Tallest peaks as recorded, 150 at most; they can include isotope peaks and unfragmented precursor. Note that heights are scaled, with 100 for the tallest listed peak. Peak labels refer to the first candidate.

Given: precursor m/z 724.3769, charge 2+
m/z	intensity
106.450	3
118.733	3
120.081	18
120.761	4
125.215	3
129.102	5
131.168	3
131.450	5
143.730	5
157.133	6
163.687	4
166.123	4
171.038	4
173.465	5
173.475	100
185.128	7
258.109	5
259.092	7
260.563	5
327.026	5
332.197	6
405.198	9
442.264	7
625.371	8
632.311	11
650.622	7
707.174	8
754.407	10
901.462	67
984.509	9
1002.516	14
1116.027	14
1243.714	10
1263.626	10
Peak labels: 405.20 = y3, 901.46 = y8, 1002.52 = y9, 1263.63 = y11, 632.31 = y11++, 185.13 = b2, 332.20 = b3, 259.09 = y2-H2O, 157.13 = a2, 625.37 = internal PTAVQK, 120.08 = immonium F
Assignment: IAFNTPTAVQKEE (very likely)
Mods: none | Calculated monoisotopic mass: 1446.7355 Da | Error: +2.6 ppm | Explained intensity: 42% | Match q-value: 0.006 | Protein match: Integral membrane protein 2A (ITM2A, O43736) | Residues: 4-16 | Observed mass: 1446.739 Da | Order taken from the database: I1-A2, P6-Q10, K11-E13

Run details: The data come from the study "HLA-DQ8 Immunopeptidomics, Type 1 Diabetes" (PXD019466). Material from Homo sapiens was analysed. Peptides presented by HLA-DQ8 were immunopurified from one EBV-transformed B lymphoblastoid cell line to identify linear, spliced and modified peptides. The design is a single sample split into HPLC fractions, with no comparison between conditions. Sample conditions: material: B lymphoblastoid cells (EBV-transformed), HLA-DQ8 immunopurified peptides; extract: anti-HLA-DQ immunoaffinity, acid elution. Enzyme field: none; sample not digested. The peptides were measured on Orbitrap Fusion.